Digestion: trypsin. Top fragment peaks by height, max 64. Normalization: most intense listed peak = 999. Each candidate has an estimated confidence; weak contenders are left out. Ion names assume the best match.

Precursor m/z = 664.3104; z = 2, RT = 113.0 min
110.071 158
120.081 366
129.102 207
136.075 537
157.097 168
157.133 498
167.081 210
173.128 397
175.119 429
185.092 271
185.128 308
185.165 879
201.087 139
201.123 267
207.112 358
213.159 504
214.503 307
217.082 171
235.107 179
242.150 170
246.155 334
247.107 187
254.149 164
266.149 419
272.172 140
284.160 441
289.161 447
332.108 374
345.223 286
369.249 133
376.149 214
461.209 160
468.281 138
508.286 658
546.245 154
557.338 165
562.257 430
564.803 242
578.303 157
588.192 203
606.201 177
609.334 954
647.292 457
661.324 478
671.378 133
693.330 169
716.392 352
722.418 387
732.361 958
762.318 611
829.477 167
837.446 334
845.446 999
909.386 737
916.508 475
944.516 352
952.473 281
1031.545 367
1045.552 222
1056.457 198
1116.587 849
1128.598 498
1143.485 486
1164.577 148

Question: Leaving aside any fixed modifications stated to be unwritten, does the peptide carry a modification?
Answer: Yes, record cyclisation to pyroglutamate on the N-terminus.

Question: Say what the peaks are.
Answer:
y1	175.119
y2	246.155
y3	345.223
y4	508.286
y5	609.334
y6	722.418
y7	837.446
y8	952.473
b3	376.149
b5	606.201
b5-H2O	588.192
a2	247.107
int. TDD	332.108
immonium Y	136.075

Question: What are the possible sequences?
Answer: (-17.03)-QYTDDLTYVAR, probability 99%

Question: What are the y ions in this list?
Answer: y1, y2, y3, y4, y5, y6, y7 and y8.

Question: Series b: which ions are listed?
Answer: b3 and b5.

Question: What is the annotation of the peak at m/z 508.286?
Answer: m/z 508.286 is identified as y4, representing the last 4 residues (YVAR), charge 1+.